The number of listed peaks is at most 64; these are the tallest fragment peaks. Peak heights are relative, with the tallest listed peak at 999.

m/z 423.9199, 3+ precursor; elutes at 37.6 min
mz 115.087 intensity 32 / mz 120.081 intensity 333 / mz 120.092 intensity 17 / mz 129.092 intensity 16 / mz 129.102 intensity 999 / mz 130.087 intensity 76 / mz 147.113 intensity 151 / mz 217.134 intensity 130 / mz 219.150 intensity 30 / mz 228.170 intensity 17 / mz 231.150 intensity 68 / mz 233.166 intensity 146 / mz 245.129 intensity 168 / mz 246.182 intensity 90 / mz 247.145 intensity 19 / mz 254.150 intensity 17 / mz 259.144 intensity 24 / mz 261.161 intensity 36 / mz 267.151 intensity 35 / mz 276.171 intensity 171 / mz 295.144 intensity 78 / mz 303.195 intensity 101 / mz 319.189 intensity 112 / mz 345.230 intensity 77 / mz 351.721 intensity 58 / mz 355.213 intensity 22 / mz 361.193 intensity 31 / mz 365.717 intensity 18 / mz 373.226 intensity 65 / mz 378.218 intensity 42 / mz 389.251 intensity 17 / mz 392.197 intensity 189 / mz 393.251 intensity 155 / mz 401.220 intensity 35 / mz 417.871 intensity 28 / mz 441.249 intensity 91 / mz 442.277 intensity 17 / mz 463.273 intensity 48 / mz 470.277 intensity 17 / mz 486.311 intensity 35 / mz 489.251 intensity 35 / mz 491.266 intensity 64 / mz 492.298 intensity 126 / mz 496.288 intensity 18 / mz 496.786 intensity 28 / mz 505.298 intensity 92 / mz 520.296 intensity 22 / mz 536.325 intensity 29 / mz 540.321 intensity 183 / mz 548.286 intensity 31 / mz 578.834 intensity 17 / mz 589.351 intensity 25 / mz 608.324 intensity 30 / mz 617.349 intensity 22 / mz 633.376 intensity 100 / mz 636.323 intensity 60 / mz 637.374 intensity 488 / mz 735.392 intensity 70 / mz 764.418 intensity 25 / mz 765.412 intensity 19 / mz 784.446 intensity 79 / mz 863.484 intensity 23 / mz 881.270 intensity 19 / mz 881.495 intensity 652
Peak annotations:
120.081 → imm(F)
129.102 → y1-H2O
130.087 → y1-NH3
147.113 → y1
217.134 → PF-CO internal
219.150 → FV-CO internal
228.170 → y2-H2O
233.166 → a2
245.129 → PF internal
246.182 → y2
247.145 → FV internal
261.161 → b2
267.151 → FF-CO internal
276.171 → FK internal
295.144 → FF internal
319.189 → y5^2
365.717 → b6^2
373.226 → FKP internal
389.251 → b3
392.197 → FPF internal
393.251 → y3
441.249 → y7^2
470.277 → KPFP internal
486.311 → b4
489.251 → PFPF internal
491.266 → PFFV internal
496.786 → y8-NH3^2
505.298 → y8^2
520.296 → FKPF internal
540.321 → y4
578.834 → y9^2
633.376 → b5
636.323 → PFPFF internal
637.374 → y5
735.392 → PFPFFV internal
784.446 → y6
881.495 → y7
Interpretation: LFKPFPFFVK [firm]
Formula: C69H96N12O11 | Error: +4.5 ppm | Matched intensity: 83% | Bonds covered: 9 of 9 | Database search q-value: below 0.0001 | Taxon: Methanococcus maripaludis | Order not fixed by the main ion series: none

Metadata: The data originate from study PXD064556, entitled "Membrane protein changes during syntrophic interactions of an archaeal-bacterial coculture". Species in the dataset: Nitratidesulfovibrio vulgaris str. Hildenborough and Methanococcus maripaludis S2. Conditions of this sample: treatment: monoculture; material: whole cells; medium: CCMA medium, anaerobic, 37 °C; time: stationary phase. The peptides result from digestion with trypsin. The spectra come from Orbitrap Exploris 480, and fragmentation was by HCD.